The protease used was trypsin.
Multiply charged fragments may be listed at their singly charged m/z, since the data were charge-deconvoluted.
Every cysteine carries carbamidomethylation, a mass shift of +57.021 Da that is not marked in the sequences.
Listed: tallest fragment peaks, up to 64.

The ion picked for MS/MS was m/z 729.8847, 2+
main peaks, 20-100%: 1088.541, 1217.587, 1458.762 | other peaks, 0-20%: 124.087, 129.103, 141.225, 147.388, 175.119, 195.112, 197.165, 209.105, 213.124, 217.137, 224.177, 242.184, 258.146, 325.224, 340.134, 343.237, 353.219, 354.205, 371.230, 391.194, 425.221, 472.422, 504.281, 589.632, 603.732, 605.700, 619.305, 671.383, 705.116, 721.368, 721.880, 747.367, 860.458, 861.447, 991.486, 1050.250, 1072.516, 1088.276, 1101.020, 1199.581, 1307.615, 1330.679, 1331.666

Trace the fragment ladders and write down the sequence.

The uncharged mass of the precursor at m/z 729.8847 (2+) is 1457.755 Da.

The y ladder begins at 19.018 (water plus a proton) and is read from the C-terminus:
y1 175.119: +156.101 = R
y3 391.194: +216.075 = a gap, perhaps D + T, or E + S
y4 504.281: +113.087 = L/I
y5 619.305: +115.024 = D
y6 747.367: +128.062 = Q
y7 860.458: +113.091 = L/I
y8 991.486: +131.028 = M
y9 1088.541: +97.055 = P
y10 1217.587: +129.046 = E
y11 1330.679: +113.092 = L/I
Last y ion to MH+: 128.08 = K

From a start of one proton (1.007), the b ions read from the N-terminal end:
b2 242.184: +241.177 = a gap, perhaps K + L/I
b3 371.230: +129.046 = E

What the steps support is KLEPMLQDL{216.075}R; they leave the rest open. Read L as L or I.

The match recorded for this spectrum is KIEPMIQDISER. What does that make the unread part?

- SE: calculated 216.075, observed 216.075
The peptide's calculated mass is 1457.755 Da.

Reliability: 0.99
What each peak is:
y1	175.12
b2-H2O	224.18
b2	242.18
a3	343.24
b3-H2O	353.22
b3-NH3	354.21
b3	371.23
y3	391.19
y4	504.28
y5	619.31
precursor-NH3++	721.37
y6	747.37
y7	860.46
y8	991.49
y9	1088.54
y10-H2O	1199.58
y10	1217.59
y11	1330.68
precursor	1458.76